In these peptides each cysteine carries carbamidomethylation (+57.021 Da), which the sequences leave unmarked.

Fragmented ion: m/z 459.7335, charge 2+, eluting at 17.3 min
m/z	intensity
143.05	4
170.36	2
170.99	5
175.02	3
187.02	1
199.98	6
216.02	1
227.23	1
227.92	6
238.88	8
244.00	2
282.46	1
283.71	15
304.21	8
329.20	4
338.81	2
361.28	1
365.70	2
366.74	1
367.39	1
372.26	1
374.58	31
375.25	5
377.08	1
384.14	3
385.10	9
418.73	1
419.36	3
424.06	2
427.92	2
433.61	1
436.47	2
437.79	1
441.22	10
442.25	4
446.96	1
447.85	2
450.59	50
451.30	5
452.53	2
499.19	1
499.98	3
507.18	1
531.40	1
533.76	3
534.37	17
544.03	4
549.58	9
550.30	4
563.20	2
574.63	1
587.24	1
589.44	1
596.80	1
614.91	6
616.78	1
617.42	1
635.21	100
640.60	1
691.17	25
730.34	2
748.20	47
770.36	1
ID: GLITDDER
Estimated probability: 99%
Molecular formula: C37H63N11O16 | Monoisotopic mass: 917.4454 Da | Precursor mass error: +7.6 ppm | Intensity explained: 62% | Organism: Trichococcus patagoniensis | Residues the ladder does not order: G1-L2
Peaks accounted for: y5 = 635.21 | p-H2O++ = 450.59 | y6 = 748.20 | y6++ = 374.58 | y4 = 534.37 | b4 = 385.10 | y2 = 304.21 | b2 = 170.99 | a2 = 143.05 | b5 = 499.98 | y1 = 175.02

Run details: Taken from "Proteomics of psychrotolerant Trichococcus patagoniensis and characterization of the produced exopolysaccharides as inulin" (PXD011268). Origin (species): Trichococcus patagoniensis. Sample details: strain: DSM 18806T; material: cells; treatment: growth at 0 °C; extract: French press lysate, in-gel tryptic digest; fraction: gel slice a. The protein sample was treated with trypsin for digestion. The mass spectrometer used was LTQ Orbitrap, with CID as the fragmentation method. Fragment masses are of low resolution, good to about 0.5 m/z.